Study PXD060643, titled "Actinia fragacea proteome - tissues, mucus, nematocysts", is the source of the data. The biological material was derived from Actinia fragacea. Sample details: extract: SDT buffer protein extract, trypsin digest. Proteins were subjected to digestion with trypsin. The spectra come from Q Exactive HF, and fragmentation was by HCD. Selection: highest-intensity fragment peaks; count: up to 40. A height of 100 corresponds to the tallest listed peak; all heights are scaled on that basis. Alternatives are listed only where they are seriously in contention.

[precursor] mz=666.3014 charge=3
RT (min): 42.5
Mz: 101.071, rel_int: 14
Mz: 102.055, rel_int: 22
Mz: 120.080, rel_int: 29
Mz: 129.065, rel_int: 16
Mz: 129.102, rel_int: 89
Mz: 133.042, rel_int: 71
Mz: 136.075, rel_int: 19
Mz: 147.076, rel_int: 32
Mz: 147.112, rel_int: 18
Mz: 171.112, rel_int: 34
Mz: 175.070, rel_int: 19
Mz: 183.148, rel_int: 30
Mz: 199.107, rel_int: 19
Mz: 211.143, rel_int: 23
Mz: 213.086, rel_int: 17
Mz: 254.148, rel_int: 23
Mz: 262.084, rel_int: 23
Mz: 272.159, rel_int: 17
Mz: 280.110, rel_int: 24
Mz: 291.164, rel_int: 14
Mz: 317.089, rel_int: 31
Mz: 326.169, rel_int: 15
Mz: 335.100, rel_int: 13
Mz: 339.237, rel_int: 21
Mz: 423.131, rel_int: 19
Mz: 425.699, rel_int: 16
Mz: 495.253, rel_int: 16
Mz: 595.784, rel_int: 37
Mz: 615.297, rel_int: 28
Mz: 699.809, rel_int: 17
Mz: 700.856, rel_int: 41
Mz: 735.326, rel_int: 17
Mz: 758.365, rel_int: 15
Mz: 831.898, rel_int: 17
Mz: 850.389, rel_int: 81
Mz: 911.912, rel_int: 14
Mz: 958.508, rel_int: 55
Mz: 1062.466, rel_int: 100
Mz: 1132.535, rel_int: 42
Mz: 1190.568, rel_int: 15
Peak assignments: E immonium (102.055), F immonium (120.080), y1-H2O (129.102), C(cam) immonium (133.042), a2 (147.076), y1 (147.112), b2 (175.070), PI-CO internal (183.148), PI internal (211.143), DP internal (213.086), y3 (291.164), b3-H2O (317.089), DPI internal (326.169), b3 (335.100), PIK internal (339.237), C(cam)FD internal (423.131), y8++ (425.699), y5 (495.253), y11++ (595.784), y13++ (700.856), y7-H2O (735.326), y14++ (758.365), y15++ (831.898), y8 (850.389), y16++ (911.912), y10 (1062.466), y11 (1190.568)
Rank 1: SSC(cam)FDPIKPDPEEGFSGK (high)
Matched intensity: 72%; Cleavages seen: 10 of 17; Protein match: Uncharacterized protein LOC116305772 (LOC116305772, A0A6P8J095); Protein positions: 119-136; Specificity: one end was not made by the enzyme; Order not fixed by the main ion series: P6-I7, P9-D10, P11-E13, G14-F15, S16-G17